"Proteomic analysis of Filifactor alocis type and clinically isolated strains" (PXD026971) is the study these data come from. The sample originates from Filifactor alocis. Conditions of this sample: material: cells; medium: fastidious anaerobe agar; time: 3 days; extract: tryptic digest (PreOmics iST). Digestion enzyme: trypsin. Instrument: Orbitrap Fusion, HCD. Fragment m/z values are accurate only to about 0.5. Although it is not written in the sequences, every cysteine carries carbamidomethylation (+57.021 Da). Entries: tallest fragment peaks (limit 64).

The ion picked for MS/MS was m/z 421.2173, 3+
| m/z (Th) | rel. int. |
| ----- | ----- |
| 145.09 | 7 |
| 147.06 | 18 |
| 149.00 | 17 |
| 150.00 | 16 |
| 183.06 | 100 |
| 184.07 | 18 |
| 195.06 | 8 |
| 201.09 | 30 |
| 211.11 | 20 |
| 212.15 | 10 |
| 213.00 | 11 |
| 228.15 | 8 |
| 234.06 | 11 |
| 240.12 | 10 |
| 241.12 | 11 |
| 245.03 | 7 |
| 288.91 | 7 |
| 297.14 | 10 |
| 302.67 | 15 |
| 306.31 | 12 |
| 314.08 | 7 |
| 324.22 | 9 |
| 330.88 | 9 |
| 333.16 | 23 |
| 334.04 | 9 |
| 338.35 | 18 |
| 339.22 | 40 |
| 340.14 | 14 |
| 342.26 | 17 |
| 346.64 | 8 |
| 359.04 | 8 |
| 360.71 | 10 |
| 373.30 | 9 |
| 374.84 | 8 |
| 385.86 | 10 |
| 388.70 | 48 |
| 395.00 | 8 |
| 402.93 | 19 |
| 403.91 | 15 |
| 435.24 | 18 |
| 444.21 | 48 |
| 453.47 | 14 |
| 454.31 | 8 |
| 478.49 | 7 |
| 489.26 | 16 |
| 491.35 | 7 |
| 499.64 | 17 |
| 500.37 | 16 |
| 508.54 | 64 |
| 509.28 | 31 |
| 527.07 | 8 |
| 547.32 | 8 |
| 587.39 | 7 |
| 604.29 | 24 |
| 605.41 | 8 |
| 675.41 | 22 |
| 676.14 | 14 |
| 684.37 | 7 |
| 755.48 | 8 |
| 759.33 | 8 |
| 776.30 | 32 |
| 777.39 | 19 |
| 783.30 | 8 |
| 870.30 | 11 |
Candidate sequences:
- EVQETADRVSK | 0.99
Calculated monoisotopic mass: 1260.6310 Da | Error: -0.7 ppm | Intensity explained: 39% | Bonds covered: 8 of 10 | Source protein: Purine nucleoside phosphorylase (HMPREF0389_01007, D6GQN2) | Position in protein: 250-260 | Precursor neutral mass: 1260.630 Da | Order not fixed by the main ion series: E1-Q3
Identified fragments: y1 = 147.06, y2 = 234.06, y3 = 333.16, y4 = 489.26, y4++ = 245.03, y5 = 604.29, y6 = 675.41, y6++ = 338.35, y7 = 776.30, y7++ = 388.70, y8++ = 453.47, y7-NH3 = 759.33, y8-H2O++ = 444.21, b2-H2O = 211.11, a2 = 201.09, y5++ or y8+++ = 302.67, b3-H2O or y9-H2O+++ = 339.22, y5 isotope = 605.41, y7 isotope = 777.39